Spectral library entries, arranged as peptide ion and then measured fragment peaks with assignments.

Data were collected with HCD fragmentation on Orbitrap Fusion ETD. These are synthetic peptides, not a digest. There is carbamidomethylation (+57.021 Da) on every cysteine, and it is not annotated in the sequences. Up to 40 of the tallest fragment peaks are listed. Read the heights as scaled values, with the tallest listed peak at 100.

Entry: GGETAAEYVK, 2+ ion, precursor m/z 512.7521
(102.055, 51) [imm(E)], (110.071, 43), (115.050, 46) [b2], (120.081, 15), (129.102, 40) [y1-H2O]
(130.050, 12), (130.086, 17) [y1-NH3], (136.076, 19) [imm(Y)], (143.082, 10) [int. AA], (147.113, 47) [y1]
(155.082, 11) [int. TA-H2O], (169.097, 10), (173.092, 11) [int. TA], (173.129, 9), (175.120, 11)
(185.092, 11), (187.072, 20) [int. GE], (201.124, 11), (213.087, 17) [int. ET-H2O], (216.099, 10) [a3]
(231.097, 16) [int. ET], (244.093, 33) [b3], (246.182, 20) [y2], (302.136, 11) [int. ETA], (327.131, 10) [b4-H2O]
(345.141, 14) [b4], (364.152, 14) [int. AEY], (400.712, 9), (409.245, 27) [y3], (428.189, 22)
(475.236, 20) [y9-H2O(2+)], (494.740, 10), (495.245, 15), (503.746, 41) [parent-H2O(2+)], (538.281, 30)
(609.324, 93) [y5], (668.319, 13), (680.362, 93) [y6], (711.840, 19), (781.409, 100) [y7]
Reliability: 99%

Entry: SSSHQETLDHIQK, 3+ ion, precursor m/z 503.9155
(110.071, 25) [imm(H)], (129.102, 20) [y1-H2O], (130.087, 9) [y1-NH3], (136.076, 71), (147.077, 12) [a2]
(147.113, 14) [y1], (155.081, 8), (175.070, 8) [b2], (175.118, 8), (225.097, 9)
(226.120, 9), (366.184, 100), (391.209, 8), (446.226, 7), (447.717, 29)
(474.899, 7) [y12(3+)], (475.240, 10) [y12(3+) isotope], (492.239, 7), (495.234, 8), (497.910, 11) [parent-H2O(3+)]
(498.244, 13) [parent-NH3(3+)], (525.313, 9) [y4], (547.768, 7) [y9-NH3(2+)], (561.745, 12) [b10(2+)], (582.788, 17)
(625.312, 7), (632.317, 8), (634.312, 13), (640.347, 15) [y5], (668.329, 15) [y11(2+)]
(675.830, 13), (682.311, 7) [b12(2+)], (691.315, 6), (711.847, 7) [y12(2+)], (731.362, 67)
(757.311, 7) [b7], (781.413, 10), (786.331, 7), (842.352, 13), (843.356, 15)
Reliability: 99%

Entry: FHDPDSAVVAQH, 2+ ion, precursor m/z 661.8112
(110.071, 28) [imm(H)], (129.102, 10), (147.112, 7), (156.077, 46) [y1], (166.061, 12)
(178.220, 8), (187.107, 9), (225.098, 14) [int. HD-CO], (253.093, 18) [int. HD], (257.139, 20) [a2]
(266.124, 7) [y2-H2O], (267.108, 12) [y2-NH3], (268.108, 22), (284.134, 8) [y2], (285.134, 100) [b2]
(355.171, 28) [y3], (373.207, 7), (382.151, 8) [b3-H2O], (388.161, 15), (400.161, 78) [b3]
(454.242, 17) [y4], (475.194, 17), (569.294, 8) [int. PDSAVV], (585.256, 8), (588.278, 20) [y11(2+)]
(617.318, 6), (640.325, 8), (643.293, 7), (644.293, 11), (652.798, 11) [parent-H2O(2+)]
(711.375, 10) [y7], (755.367, 7), (768.387, 7), (770.317, 9) [b7], (869.377, 16) [b8]
(923.457, 71) [y9], (967.522, 8), (968.459, 9) [b9], (1038.486, 40) [y10], (1167.536, 14) [b11]
Reliability: 99%

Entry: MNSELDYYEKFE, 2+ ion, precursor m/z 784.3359
(102.055, 20) [imm(E)], (104.053, 36) [imm(M)], (110.071, 22), (120.081, 40) [imm(F)], (129.102, 56)
(136.076, 27) [imm(Y)], (169.133, 42), (178.207, 22), (197.128, 30), (240.134, 24)
(246.091, 38) [b2], (258.089, 30), (295.130, 23) [y2], (333.123, 20) [b3], (423.227, 36) [y3]
(458.171, 23), (550.266, 21), (552.272, 27) [y4], (568.276, 29) [int. YEKF], (592.794, 23)
(641.354, 21), (678.323, 33), (705.850, 100), (715.329, 21) [y5], (764.393, 19)
(778.400, 35), (782.408, 33), (840.445, 34), (841.382, 40), (878.394, 23) [y6]
(924.442, 27), (925.462, 20), (988.454, 50), (993.418, 23) [y7], (1024.556, 23)
(1106.513, 23) [y8], (1120.573, 29), (1166.568, 22), (1184.577, 29), (1322.574, 23) [y10]
Reliability: 99%

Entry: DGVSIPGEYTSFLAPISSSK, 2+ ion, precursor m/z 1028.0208
(178.217, 8), (244.129, 9) [a3], (272.124, 26) [b3], (284.124, 14) [int. PGE], (321.177, 5) [y3]
(323.134, 8), (340.187, 14), (341.146, 100) [b4-H2O], (355.161, 27), (359.156, 28) [b4]
(408.211, 13) [y4], (409.208, 10), (419.195, 4), (426.235, 18), (427.231, 6)
(436.219, 4), (444.246, 10) [a5], (447.189, 12) [int. PGEY], (454.230, 36) [b5-H2O], (472.241, 7) [b5]
(530.227, 6), (548.234, 6) [int. PGEYT], (618.346, 62) [y6], (689.384, 28) [y7], (782.330, 6)
(783.396, 8) [y15-H2O(2+)], (792.403, 73) [y15(2+)], (802.471, 13) [y8], (848.941, 7) [y16(2+)], (849.445, 8) [y16(2+) isotope]
(895.422, 7), (948.439, 6), (949.539, 11) [y9], (966.456, 15), (1036.569, 18) [y10]
(1137.611, 18) [y11], (1300.676, 12) [y12], (1486.735, 5) [y14], (1565.781, 4) [y15-H2O], (1583.796, 84) [y15]
Reliability: 99%

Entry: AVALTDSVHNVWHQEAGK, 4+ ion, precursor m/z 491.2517
(110.071, 17) [imm(H)], (120.081, 17), (129.102, 18) [y1-H2O], (136.075, 10), (143.118, 100) [a2]
(145.097, 14), (147.113, 10) [y1], (157.134, 69) [int. AL-CO], (171.113, 41) [b2], (173.092, 10)
(185.128, 27) [int. AL], (187.144, 8), (203.103, 8), (231.097, 9), (242.149, 10) [b3]
(275.173, 11) [y3], (444.202, 8), (502.909, 8) [y13(3+)], (530.588, 9), (530.917, 9)
(532.273, 8) [y5], (534.252, 10), (534.758, 14) [y9(2+)], (536.591, 27) [y14(3+)], (537.264, 8) [int. HNVW]
(574.287, 10) [y15(3+)], (591.959, 13), (603.292, 29) [y10(2+)], (649.798, 8), (669.331, 17) [y6]
(687.340, 9) [y12-H2O(2+)], (696.346, 26) [y12(2+)], (744.856, 8) [y13-H2O(2+)], (753.856, 33) [y13(2+)], (795.380, 15) [y14-H2O(2+)]
(795.875, 17) [y14-NH3(2+)], (804.382, 99) [y14(2+)], (855.408, 13) [y7], (856.423, 8) [y7 isotope], (1068.510, 17) [y9]
Reliability: 99%